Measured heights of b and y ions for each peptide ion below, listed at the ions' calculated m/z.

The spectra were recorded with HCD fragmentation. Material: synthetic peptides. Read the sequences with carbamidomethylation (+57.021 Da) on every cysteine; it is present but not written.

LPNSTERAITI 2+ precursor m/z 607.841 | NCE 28
551.299 100.0 [y10^2]
1004.537 38.0 [y9]
233.150 31.0 [y2]
542.293 25.0 [b10^2]
982.532 22.0 [b9]
890.494 21.0 [y8]
435.227 15.0 [b8^2]
869.448 15.0 [b8]
491.769 13.0 [b9^2]
1101.590 13.0 [y10]
803.462 10.0 [y7]
211.144 8.0 [b2]
132.102 5.0 [y1]
702.414 5.0 [y6]
1083.579 4.0 [b10]
325.187 3.0 [b3]
412.219 3.0 [b4]
573.372 3.0 [y5]
798.410 1.0 [b7]

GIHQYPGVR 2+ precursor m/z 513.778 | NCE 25
428.725 100.0 [y7^2]
719.383 20.0 [y6]
308.172 18.0 [b3]
591.325 17.0 [y5]
428.262 15.0 [y4]
436.230 10.0 [b4]
599.294 6.0 [b5]
175.119 3.0 [y1]
856.442 3.0 [y7]
485.267 2.0 [y8^2]

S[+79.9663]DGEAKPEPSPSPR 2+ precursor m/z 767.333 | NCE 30
866.437 100.0 [y8]
626.320 25.0 [y12^2]
640.341 22.0 [y6]
683.833 13.0 [y13^2]
497.769 10.0 [y9^2]
533.288 10.0 [y10^2]
994.532 8.0 [y9]
894.324 5.0 [b8]
1065.569 5.0 [y10]
469.097 4.0 [b4]
433.722 3.0 [y8^2]
456.257 3.0 [y4]
597.809 3.0 [y11^2]
272.172 2.0 [y2]

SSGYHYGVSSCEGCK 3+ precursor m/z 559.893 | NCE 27
752.300 100.0 [b7]
827.302 45.0 [y7]
795.819 38.0 [y14^2]
740.270 33.0 [y6]
175.071 32.0 [b2]
653.238 32.0 [y5]
851.368 30.0 [b8]
493.208 28.0 [y4]
364.165 19.0 [y3]
642.261 18.0 [y11^2]
414.155 17.0 [y7^2]
370.639 16.0 [y6^2]
327.123 14.0 [y5^2]
983.392 11.0 [y9]
1146.455 9.0 [y10]
147.113 8.0 [y1]
938.400 7.0 [b9]
723.792 6.0 [y12^2]
532.215 5.0 [b5]
426.188 4.0 [b8^2]
469.704 4.0 [b9^2]
307.143 3.0 [y2]
376.654 3.0 [b7^2]
695.278 3.0 [b6]
1025.432 3.0 [b10]
513.220 1.0 [b10^2]

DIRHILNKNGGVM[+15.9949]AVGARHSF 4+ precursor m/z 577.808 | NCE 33
674.337 100.0 [y6]
166.086 57.4 [y1]
522.278 34.4 [b4]
635.362 22.9 [b5]
773.405 19.7 [y7]
659.373 16.4 [b12^2]
844.442 16.4 [y8]
253.118 13.1 [y2]
748.446 13.1 [b6]
318.185 11.5 [b5^2]
374.727 11.5 [b6^2]
862.489 11.5 [b7]
496.243 9.8 [y9^2]
385.219 8.2 [b3]
390.177 8.2 [y3]
552.817 8.2 [b9^2]
617.315 8.2 [y5]
732.891 8.2 [b13^2]
768.409 8.2 [b14^2]
229.118 6.6 [b2]
337.672 6.6 [y6^2]
387.206 6.6 [y7^2]
431.748 6.6 [b7^2]
488.930 6.6 [b13^3]
546.278 6.6 [y4]
574.287 6.6 [y11^2]
609.839 6.6 [b11^2]
694.038 6.6 [y19^3]
261.643 4.9 [b4^2]
422.725 4.9 [y8^2]
512.609 4.9 [b14^3]
545.631 4.9 [b15^3]
545.777 4.9 [y10^2]
602.798 4.9 [y12^2]
640.351 4.9 [b18^3]
723.867 4.9 [y14^2]
439.918 3.3 [b12^3]
482.914 3.3 [y14^3]
715.048 3.3 [b20^3]

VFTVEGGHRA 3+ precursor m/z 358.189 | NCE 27
626.300 100.0 [y6]
497.258 62.0 [y5]
725.369 22.0 [y7]
247.144 9.0 [b2]
440.236 9.0 [y4]
827.405 9.0 [b8]
414.206 8.0 [b8^2]
313.654 7.0 [y6^2]
363.188 7.0 [y7^2]
383.215 5.0 [y3]
413.712 5.0 [y8^2]
246.156 4.0 [y2]
826.417 4.0 [y8]
192.111 2.0 [y3^2]

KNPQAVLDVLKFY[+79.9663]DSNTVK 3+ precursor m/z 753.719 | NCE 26
1009.006 100.0 [y17^2]
1066.027 23.0 [y18^2]
243.145 10.0 [b2]
697.342 10.0 [y11^2]
591.266 8.0 [y9^2]
896.450 8.0 [y15^2]
1053.429 7.0 [y8]
1078.625 7.0 [b10]
856.426 6.0 [b14^2]
147.113 5.0 [y1]
548.304 5.0 [y5]
866.473 5.0 [b8]
960.479 5.0 [y16^2]
1007.488 5.0 [b17^2]
1057.022 5.0 [b18^2]
811.397 4.0 [y13^2]
647.808 2.0 [y10^2]
860.932 2.0 [y14^2]
956.964 2.0 [b16^2]
965.541 2.0 [b9]
1181.524 2.0 [y9]
677.398 1.0 [b12^2]